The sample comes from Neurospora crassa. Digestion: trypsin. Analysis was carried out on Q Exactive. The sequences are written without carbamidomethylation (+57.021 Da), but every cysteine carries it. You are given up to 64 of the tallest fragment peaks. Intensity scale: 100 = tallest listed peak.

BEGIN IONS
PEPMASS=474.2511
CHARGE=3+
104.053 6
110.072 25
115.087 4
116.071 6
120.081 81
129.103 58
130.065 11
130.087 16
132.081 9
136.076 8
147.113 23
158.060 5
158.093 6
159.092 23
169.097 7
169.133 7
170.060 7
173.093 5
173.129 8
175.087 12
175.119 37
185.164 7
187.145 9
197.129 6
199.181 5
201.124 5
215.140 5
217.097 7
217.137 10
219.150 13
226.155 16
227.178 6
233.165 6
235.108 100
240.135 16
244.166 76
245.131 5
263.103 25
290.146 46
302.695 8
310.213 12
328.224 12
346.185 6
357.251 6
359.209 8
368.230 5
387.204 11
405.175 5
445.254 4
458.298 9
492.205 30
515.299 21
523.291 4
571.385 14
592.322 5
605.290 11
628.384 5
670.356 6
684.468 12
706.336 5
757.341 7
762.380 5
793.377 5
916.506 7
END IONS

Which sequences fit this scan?
KPAAFISTISDDR
Confidence: 99%

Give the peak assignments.
120.081 -> Imm-F; 158.093 -> y1-NH3; 175.119 -> y1; 226.155 -> b2; 240.135 -> int PAA; 290.146 -> y2; 368.230 -> b4; 387.204 -> int PAAF; 405.175 -> y3; 492.205 -> y4; 515.299 -> b5; 605.290 -> y5; 628.384 -> b6; 706.336 -> y6; 793.377 -> y7

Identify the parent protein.
Probable ATP-citrate synthase subunit 1 (B14D6.310, Q8X097), residues 392 to 404.